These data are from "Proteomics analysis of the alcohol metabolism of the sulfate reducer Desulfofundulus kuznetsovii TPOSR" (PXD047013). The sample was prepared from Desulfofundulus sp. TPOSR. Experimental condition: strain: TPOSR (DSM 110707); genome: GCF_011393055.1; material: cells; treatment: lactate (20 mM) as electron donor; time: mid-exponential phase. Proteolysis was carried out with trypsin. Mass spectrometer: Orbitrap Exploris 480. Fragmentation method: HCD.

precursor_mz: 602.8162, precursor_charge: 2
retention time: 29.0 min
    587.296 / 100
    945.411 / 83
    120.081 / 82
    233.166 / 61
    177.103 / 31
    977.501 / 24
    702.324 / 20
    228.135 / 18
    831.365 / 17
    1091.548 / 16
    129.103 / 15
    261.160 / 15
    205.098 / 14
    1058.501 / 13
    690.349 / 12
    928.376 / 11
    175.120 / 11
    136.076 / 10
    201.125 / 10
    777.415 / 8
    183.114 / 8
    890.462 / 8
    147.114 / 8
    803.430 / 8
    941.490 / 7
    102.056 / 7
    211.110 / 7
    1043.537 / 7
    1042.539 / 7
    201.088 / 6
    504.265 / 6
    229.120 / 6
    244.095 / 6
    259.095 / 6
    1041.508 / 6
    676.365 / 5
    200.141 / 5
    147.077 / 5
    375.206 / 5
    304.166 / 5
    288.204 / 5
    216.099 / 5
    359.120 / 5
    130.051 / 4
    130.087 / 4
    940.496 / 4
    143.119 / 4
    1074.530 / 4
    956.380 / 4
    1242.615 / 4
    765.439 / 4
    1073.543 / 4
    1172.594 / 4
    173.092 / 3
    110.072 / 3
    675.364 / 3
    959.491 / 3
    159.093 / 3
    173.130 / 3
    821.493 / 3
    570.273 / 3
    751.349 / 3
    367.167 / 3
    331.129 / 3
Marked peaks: 102.056 = E immonium | 129.103 = y1-H2O | 130.087 = y1-NH3 | 147.114 = y1 | 159.093 = W immonium | 200.141 = a2 | 211.110 = b2-NH3 | 228.135 = b2 | 504.265 = y4 | 690.349 = y5 | 803.430 = y6 | 890.462 = y7 | 959.491 = y8-H2O | 977.501 = y8 | 1041.508 = b9-NH3 | 1058.501 = b9 | 1073.543 = y9-H2O | 1074.530 = y9-NH3 | 1091.548 = y9
Peptide: INSSLWEEVK (confidence 0.99)
Elemental formula: C54H85N13O18; Theoretical neutral mass: 1203.6136 Da; Mass error: +3.6 ppm; Bond coverage: 7 of 9; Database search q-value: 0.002; Protein: Maltodextrin phosphorylase (SAMN02745219_00188, A0A1M6AL29); Measured neutral mass: 1203.618 Da
Probable second peptide in the scan: FLNEDPWER, 2+, precursor 603.29. Ions: 175.120 = y1 | 261.160 = b2 | 375.206 = b3 | 587.296 = y4 | 702.324 = y5 | 831.365 = y6 | 945.411 = y7